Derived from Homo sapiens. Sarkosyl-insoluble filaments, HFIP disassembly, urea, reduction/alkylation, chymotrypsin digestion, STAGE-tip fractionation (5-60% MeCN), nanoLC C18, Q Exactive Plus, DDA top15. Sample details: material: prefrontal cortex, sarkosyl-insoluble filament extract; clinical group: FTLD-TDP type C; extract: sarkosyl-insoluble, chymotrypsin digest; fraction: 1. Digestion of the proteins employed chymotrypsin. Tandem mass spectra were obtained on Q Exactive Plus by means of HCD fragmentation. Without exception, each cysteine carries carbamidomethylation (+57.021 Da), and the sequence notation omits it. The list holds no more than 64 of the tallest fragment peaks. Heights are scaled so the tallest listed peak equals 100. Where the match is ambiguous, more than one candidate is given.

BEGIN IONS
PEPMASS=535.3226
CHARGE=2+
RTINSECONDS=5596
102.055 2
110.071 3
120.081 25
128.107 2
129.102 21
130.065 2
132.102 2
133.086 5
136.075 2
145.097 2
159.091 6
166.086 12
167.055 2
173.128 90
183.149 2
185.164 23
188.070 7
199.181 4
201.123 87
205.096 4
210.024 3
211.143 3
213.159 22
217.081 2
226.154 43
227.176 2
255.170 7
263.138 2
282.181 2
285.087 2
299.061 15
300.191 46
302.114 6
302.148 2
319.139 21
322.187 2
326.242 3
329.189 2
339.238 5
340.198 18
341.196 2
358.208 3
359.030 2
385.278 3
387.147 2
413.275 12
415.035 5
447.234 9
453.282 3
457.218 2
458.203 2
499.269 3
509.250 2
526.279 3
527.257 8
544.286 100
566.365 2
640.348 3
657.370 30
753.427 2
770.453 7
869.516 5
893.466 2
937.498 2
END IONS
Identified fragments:
m/z 205.096: y1 +W
m/z 319.139: y2 +N
m/z 447.234: y3 +K
m/z 544.286: y4 +P
m/z 657.370: y5 +I
m/z 329.189: y5^2+
m/z 770.453: y6 +I
m/z 869.516: y7 +V
m/z 201.123: b2 +SL
m/z 300.191: b3 +V
m/z 413.275: b4 +I
m/z 302.114: y2-17
m/z 526.279: y4-18
m/z 527.257: y4-17
m/z 640.348: y5-17
m/z 753.427: y6-17
m/z 282.181: b3-18
m/z 173.128: a2
m/z 385.278: a4
m/z 183.149: int(IP-28)
m/z 185.164: int(LV-28)
m/z 199.181: int(II-28)
m/z 211.143: int(IP)
m/z 213.159: int(LV)
m/z 226.154: int(PK)
m/z 227.176: int(II)
m/z 326.242: int(LVI)
m/z 339.238: int(IPK)
m/z 340.198: int(PKN)
m/z 453.282: int(IPKN)
m/z 159.091: imm W
Proposed peptide: SLVIIPKNW [confident]
Molecular formula: C52H84N12O12 | Calculated monoisotopic mass: 1068.6332 Da | Precursor mass error: -2.4 ppm | Bond coverage: 7 of 8 | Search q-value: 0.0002 | From protein: Mitochondrial pyruvate carrier 2 (MPC2, O95563) | Protein positions: 86-94 | Observed mass: 1068.631 Da